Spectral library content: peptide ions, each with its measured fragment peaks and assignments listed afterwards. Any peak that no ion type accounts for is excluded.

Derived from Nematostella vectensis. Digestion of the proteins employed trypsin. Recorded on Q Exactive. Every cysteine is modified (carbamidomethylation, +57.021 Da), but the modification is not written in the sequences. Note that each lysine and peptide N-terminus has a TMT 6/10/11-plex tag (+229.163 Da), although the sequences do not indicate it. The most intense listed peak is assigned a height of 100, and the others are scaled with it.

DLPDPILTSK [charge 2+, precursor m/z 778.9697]
1) 183.148 <7> int(LP-28)
2) 211.144 <5> int(LP)
3) 213.086 <5> int(PD)
4) 230.169 <87> whole tag
5) 345.196 <91> b1
6) 376.274 <65> y1
7) 423.223 <5> int(LPDP)
8) 430.285 <30> a2
9) 458.280 <53> b2
10) 463.306 <22> y2
11) 555.331 <6> b3
12) 564.353 <29> y3
13) 670.359 <94> b4
14) 677.437 <27> y4
15) 852.499 <6> a6
16) 880.496 <9> b6
17) 887.573 <100> y6
18) 993.578 <6> b7
19) 1002.604 <5> y7
20) 1099.652 <36> y8
21) 1212.738 <8> y9
Conf.: very high

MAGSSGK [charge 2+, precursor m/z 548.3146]
1) 230.169 <100> whole tag
2) 333.214 <24> a1
3) 361.209 <38> b1
4) 376.274 <9> y1
5) 404.251 <7> a2
6) 416.269 <4> y2-17
7) 432.246 <20> b2
8) 433.296 <12> y2
9) 461.272 <2> a3
10) 489.268 <10> b3
11) 520.327 <11> y3
12) 539.309 <7> parent-18(2+)
13) 576.299 <9> b4
14) 607.358 <10> y4
15) 635.336 <3> a5
16) 663.331 <7> b5
17) 664.380 <27> y5
18) 720.352 <4> b6
19) 735.416 <46> y6
Conf.: very high

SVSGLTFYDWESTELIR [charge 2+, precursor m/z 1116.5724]
1) 120.081 <10> imm F
2) 136.075 <9> imm Y
3) 159.091 <14> imm W
4) 175.118 <32> y1
5) 230.169 <100> whole tag
6) 289.206 <10> a1
7) 317.201 <35> b1
8) 388.275 <14> a2
9) 401.286 <10> y3
10) 416.269 <19> b2
11) 503.301 <11> b3
12) 560.323 <17> b4
13) 645.411 <10> a5
14) 673.406 <15> b5
15) 718.407 <11> y6
16) 774.454 <14> b6
17) 903.513 <5> b7-18
18) 921.520 <6> b7
19) 1033.528 <29> y8
20) 1199.611 <18> b9
21) 2058.011 <6> b16
Conf.: very high

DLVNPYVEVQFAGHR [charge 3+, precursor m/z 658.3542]
1) 101.071 <9> imm Q
2) 110.071 <17> imm H
3) 120.081 <23> imm F
4) 136.075 <33> imm Y
5) 158.092 <8> y1-17
6) 175.118 <64> y1
7) 195.087 <8> int(GH)
8) 201.123 <14> int(VE-28)
9) 228.133 <8> int(VQ)
10) 229.117 <20> int(VE)
11) 230.169 <31> whole tag
12) 233.128 <80> int(PY-28)
13) 261.122 <25> int(PY)
14) 295.150 <7> y2-17
15) 312.176 <8> y2
16) 345.196 <22> b1
17) 352.171 <9> y3-17
18) 360.190 <7> int(PYV)
19) 369.198 <20> y3
20) 430.285 <12> a2
21) 440.235 <29> y4
22) 458.280 <65> b2
23) 557.348 <100> b3
24) 587.304 <48> y5
25) 643.393 <15> a4
26) 671.390 <26> b4
27) 715.360 <59> y6
28) 768.443 <43> b5
29) 814.428 <51> y7
30) 903.511 <30> a6
31) 925.461 <10> y8-18
32) 931.505 <44> b6
33) 943.470 <81> y8
34) 1030.574 <13> b7
35) 1042.539 <64> y9
36) 1159.615 <9> b8
37) 1205.603 <10> y10
Conf.: very high

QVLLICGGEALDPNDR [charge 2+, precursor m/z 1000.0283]
1) 112.087 <2> imm R-17
2) 133.043 <1> imm C(cam)
3) 157.108 <1> y1-18
4) 175.118 <32> y1
5) 212.102 <4> int(PN)
6) 230.169 <24> whole tag
7) 273.118 <1> y2-17
8) 290.145 <2> y2
9) 327.129 <3> int(DPN)
10) 330.232 <8> a1
11) 358.227 <29> b1
12) 387.160 <3> y3-17
13) 429.300 <5> a2
14) 457.296 <21> b2
15) 483.231 <2> y4-18
16) 484.213 <7> y4-17
17) 501.240 <100> y4
18) 542.384 <2> a3
19) 570.379 <24> b3
20) 599.241 <1> y5-17
21) 655.468 <2> a4
22) 683.462 <23> b4
23) 768.551 <2> a5
24) 796.545 <10> b5
25) 800.387 <2> y7
26) 956.577 <2> b6
27) 1043.464 <2> y10
28) 1199.657 <2> b9
29) 1203.497 <4> y11
30) 1270.701 <2> b10
31) 1316.586 <3> y12
32) 1429.660 <2> y13
33) 1498.807 <5> b12
34) 1542.747 <2> y14
Conf.: very high